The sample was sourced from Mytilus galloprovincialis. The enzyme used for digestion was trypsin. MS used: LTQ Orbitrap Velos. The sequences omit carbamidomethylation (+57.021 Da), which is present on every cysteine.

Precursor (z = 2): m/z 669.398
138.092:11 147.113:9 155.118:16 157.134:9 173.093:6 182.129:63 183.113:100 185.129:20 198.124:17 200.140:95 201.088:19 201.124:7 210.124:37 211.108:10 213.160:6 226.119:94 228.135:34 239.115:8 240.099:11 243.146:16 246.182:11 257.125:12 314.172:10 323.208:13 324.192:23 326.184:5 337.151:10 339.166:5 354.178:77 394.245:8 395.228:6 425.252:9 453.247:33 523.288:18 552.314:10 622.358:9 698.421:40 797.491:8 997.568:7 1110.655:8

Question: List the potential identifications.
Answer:
- QVLAEVPQQVVK | 0.99

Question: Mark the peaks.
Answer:
ion	m/z
y1	147.113
a2	200.140
b2-H2O	210.124
b2-NH3	211.108
b2	228.135
y2	246.182
internal-LAE	314.172
b3-H2O	323.208
b3-NH3	324.192
internal-PQQ	354.178
b4-H2O	394.245
b4-NH3	395.228
internal-VPQQ	453.247
b5-H2O	523.288
internal-PQQVV	552.314
b6-H2O	622.358
y6	698.421
y7	797.491
y9	997.568
y10	1110.655

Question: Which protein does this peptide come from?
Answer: Copine-3 (MGAL_10B054994, A0A8B6HA48), residues 520 to 531.

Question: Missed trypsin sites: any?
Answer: Zero.

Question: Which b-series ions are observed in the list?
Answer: b2.

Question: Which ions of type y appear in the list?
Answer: y1, y2, y6, y7, y9 and y10.